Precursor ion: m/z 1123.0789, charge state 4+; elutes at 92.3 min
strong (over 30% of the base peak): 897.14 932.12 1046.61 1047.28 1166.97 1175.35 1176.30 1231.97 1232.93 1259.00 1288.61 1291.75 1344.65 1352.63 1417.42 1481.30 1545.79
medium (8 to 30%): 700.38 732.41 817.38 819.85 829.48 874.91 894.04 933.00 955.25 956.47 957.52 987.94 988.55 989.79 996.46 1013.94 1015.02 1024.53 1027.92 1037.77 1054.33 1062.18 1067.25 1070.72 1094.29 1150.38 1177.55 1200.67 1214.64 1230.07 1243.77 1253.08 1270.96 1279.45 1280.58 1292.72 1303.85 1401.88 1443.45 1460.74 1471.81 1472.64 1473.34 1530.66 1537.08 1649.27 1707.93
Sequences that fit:
1. LLQLKSEEMQTVQQEQLLQETQALQQSFLSEKDSLLQ(+0.98)R | very weak, 25%
2. LLQLKSEEMQTVQQEQLLQETQALQQ(+0.98)SFLSEKDSLLQR | very weak, 15%
3. LLQLKSEEMQTVQQEQLLQETQALQ(+0.98)QSFLSEKDSLLQR | very weak, 15%
4. LLQLKSEEMQTVQQEQLLQETQ(+0.98)ALQQSFLSEKDSLLQR | very weak, 15%
Too few site-determining ions to place the modification firmly.
Neutral mass: 4488.286 Da
Explained peaks for the first candidate: 732.41 is y6, 897.14 is y15^2+, 1047.28 is y18^2+, 1175.35 is y20^2+, 1231.97 is y21^2+, 1288.61 is y22^2+, 1352.63 is y23^2+, 1417.42 is y24^2+, 1481.30 is y25^2+, 1200.67 is b10, 957.52 is b16^2+, 1013.94 is b17^2+, 1070.72 is b18^2+, 1291.75 is b33^3+, 1460.74 is b25-18^2+

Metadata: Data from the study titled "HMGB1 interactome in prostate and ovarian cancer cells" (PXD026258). Organism of origin: Homo sapiens. The sample: material: cancer cells. The protease used was trypsin. The peptide ions were fragmented by CID; the mass spectrometer was LTQ Orbitrap Velos. Fragment tolerance: 0.5 m/z.